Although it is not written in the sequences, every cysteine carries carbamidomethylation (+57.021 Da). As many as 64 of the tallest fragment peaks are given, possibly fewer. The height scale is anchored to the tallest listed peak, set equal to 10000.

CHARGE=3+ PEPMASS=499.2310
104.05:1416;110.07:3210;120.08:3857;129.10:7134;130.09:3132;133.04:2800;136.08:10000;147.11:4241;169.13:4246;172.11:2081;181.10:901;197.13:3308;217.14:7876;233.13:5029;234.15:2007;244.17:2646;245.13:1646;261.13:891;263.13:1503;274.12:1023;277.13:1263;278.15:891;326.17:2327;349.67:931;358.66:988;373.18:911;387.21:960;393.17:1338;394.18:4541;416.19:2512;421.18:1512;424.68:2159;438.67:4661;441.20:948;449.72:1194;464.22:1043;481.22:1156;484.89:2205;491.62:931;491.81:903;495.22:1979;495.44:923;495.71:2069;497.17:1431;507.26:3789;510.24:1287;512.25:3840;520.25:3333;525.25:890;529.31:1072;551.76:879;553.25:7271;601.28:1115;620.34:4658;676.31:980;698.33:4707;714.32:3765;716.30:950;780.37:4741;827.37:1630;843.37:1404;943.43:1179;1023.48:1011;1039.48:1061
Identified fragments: 147.11 is y1 +K, 234.15 is y2 +S, 394.18 is y3 +C, 507.26 is y4 +L, 620.34 is y5 +L, 780.37 is y6 +C, 943.43 is y7 +Y, 676.31 is y10(2+) +DRH, 416.19 is b3 +[Carbamyl]-TDR, 553.25 is b4 +H, 277.13 is b4(2+), 716.30 is b5 +Y, 358.66 is b5(2+), 438.67 is b6(2+) +C, 495.22 is b7(2+) +L, 551.76 is b8(2+) +L, 129.10 is y1-H2O, 130.09 is y1-NH3, 245.13 is y4-H2O(2+), 525.25 is a4, 274.12 is int CL, 387.21 is int CLL, 110.07 is H immonium, 133.04 is C(cam) immonium, 136.08 is Y immonium
Proposed peptide: [Carbamyl]-TDRHYCLLCSK
Certainty: 0.99
Mass error: +0.3 ppm
Neutral mass: 1494.671 Da
Stretches of unproven order: D2-R3

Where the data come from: Organism of origin: Homo sapiens. His10-SUMO-2 conjugates purified in one step under denaturing conditions, digested, and analysed by label-free LC-MS/MS on a Q Exactive. Proteins were proteolysed with trypsin. Fragmentation = HCD.